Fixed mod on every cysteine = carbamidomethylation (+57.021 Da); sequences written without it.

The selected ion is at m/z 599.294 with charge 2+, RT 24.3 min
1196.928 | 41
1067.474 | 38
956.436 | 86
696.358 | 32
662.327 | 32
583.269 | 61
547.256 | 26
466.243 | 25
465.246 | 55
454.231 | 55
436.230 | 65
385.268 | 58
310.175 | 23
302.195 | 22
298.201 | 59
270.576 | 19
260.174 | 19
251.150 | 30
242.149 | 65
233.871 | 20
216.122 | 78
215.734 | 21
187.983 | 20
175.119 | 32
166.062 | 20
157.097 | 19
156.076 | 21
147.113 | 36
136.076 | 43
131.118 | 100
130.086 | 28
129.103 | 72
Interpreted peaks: y1 +K (147.11), y2 +Y (310.18), y4 +GS (454.23), y5 +E (583.27), y6 +I (696.36), y8 +EM (956.44), b2 +LQ (242.15), y1-H2O (129.10), y1-NH3 (130.09), y9-NH3 (1067.47), imm. Y (136.08)
Leading candidate: LQEMIEGSYK
Confidence: 0.99
Modified residues: none
Chemical formula: C52H84N12O18S
Measured neutral mass: 1196.573 Da

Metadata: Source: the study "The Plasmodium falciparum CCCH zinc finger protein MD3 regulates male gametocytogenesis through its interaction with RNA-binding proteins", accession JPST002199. BioID proximity labelling in gametocytes, streptavidin enrichment of biotinylated proteins, then LC-MS/MS proteomics. Cleavage enzyme: trypsin. Fragmentation method: HCD.